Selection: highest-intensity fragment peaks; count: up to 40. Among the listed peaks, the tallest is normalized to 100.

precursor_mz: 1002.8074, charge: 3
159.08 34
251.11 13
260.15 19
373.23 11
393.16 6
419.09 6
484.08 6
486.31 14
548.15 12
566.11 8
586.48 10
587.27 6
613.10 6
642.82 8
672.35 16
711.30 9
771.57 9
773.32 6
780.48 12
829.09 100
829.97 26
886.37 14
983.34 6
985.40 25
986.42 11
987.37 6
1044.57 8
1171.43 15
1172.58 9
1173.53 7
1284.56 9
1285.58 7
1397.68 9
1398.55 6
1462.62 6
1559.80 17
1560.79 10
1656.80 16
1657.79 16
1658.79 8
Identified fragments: 260.15 -> y_2 +LK, 373.23 -> y_3 +L, 486.31 -> y_4 +L, 672.35 -> y_5 +W, 1044.57 -> y_8 +C[Carbamidomethyl]IV, 1462.62 -> y_11 +C[Carbamidomethyl]EE, 1559.80 -> y_12 +P, 780.48 -> y_12++, 1656.80 -> y_13 +P, 829.09 -> y_13++, 566.11 -> b_4, 773.32 -> b_13++, 1284.56 -> y_10-H2O, 642.82 -> y_10-H2O++, 548.15 -> b_4-H2O, 711.30 -> b_5-H2O, 983.34 -> b_8-H2O, 251.11 -> a_2, 886.37 -> a_7, 771.57 -> y_6 or y_12-H2O++, 159.08 -> imm W, 1285.58 -> y_10-H2O iso1, 1560.79 -> y_12 iso1, 1657.79 -> y_13 iso1
Best candidate: DYWTYQGSFTTPPC[Carbamidomethyl]EEC[Carbamidomethyl]IVWLLLK
Estimated confidence: high, 90%
Mods: carbamidomethylation on C14 and carbamidomethylation on C17
Elemental formula: C140H200N30O40S2
Error: +0.8 ppm
Matched intensity: 70%
Backbone bonds with an ion: 9 of 23
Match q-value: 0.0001

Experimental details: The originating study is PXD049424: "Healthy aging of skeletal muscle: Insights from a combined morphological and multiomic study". The origin of the sample is Homo sapiens. Label-free proteomic profiling of healthy human skeletal muscle biopsies from two groups, to describe molecular differences in muscle under physiological conditions. The proteomes of the two groups were compared as part of a combined morphological, transcriptomic and proteomic study. The peptides come from proteins digested with trypsin. Mass spectrometer: Orbitrap Fusion Lumos. Fragmentation method: HCD. Expect fragment mass errors of up to 0.5 m/z.